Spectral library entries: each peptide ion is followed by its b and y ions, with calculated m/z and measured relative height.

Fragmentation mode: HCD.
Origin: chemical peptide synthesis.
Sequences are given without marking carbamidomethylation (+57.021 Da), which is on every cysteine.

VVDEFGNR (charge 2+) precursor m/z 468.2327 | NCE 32
175.12=50[y1] 199.14=149[b2] 289.16=9[y2] 314.17=44[b3] 346.18=88[y3] 418.70=1[y7++] 443.21=6[b4] 493.25=228[y4] 622.29=250[y5] 737.32=999[y6]
836.39=172[y7]

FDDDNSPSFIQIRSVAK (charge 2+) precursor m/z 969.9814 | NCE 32
147.11=94[y1] 218.15=180[y2] 263.10=95[b2] 317.22=15[y3] 378.13=87[b3] 404.25=52[y4] 493.16=138[b4] 560.35=229[y5] 607.20=76[b5] 623.37=224[y11++]
666.89=110[y12++] 673.44=147[y6] 694.23=191[b6] 723.91=206[y13++] 781.42=126[y14++] 801.49=438[y7] 838.93=216[y15++] 896.45=49[y16++] 896.93=54[b16++] 914.58=223[y8]
1061.65=135[y9] 1138.47=35[b10] 1148.68=124[y10] 1245.73=999[y11] 1266.53=12[b11] 1332.76=190[y12] 1446.81=44[y13] 1721.81=12[b15]

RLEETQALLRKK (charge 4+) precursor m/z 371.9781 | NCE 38
147.11=595[y1] 270.19=999[b2] 275.21=262[y2] 329.24=84[y5++] 364.76=87[y6++] 399.24=846[b3] 431.31=199[y3] 528.28=413[b4] 544.39=625[y4] 657.48=350[y5]
728.51=348[y6]

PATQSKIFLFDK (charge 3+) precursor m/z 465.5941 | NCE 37
147.11=999[y1] 169.10=611[b2] 262.14=750[y2] 270.14=132[b3] 398.20=103[b4] 409.21=580[y3] 485.24=108[b5] 522.29=475[y4] 669.36=516[y5] 782.44=154[y6]
910.54=81[y7] 997.57=156[y8]

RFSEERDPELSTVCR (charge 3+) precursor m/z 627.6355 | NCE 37
175.12=251[y1] 335.15=52[y2] 391.21=16[b3] 403.20=175[b6++] 434.22=40[y3] 460.71=999[b7++] 481.24=18[y8++] 509.24=13[b8++] 520.25=226[b4] 535.27=96[y4]
573.76=141[b9++] 616.81=94[y10++] 622.30=697[y5] 630.30=69[b10++] 649.29=132[b5] 673.82=48[b11++] 681.33=205[y11++] 724.34=121[b12++] 735.38=295[y6] 745.85=19[y12++]
773.88=73[b13++] 789.36=125[y13++] 805.40=32[b6] 853.89=48[b14++] 862.90=216[y14++] 864.42=67[y7] 961.48=875[y8] 1076.50=47[y9]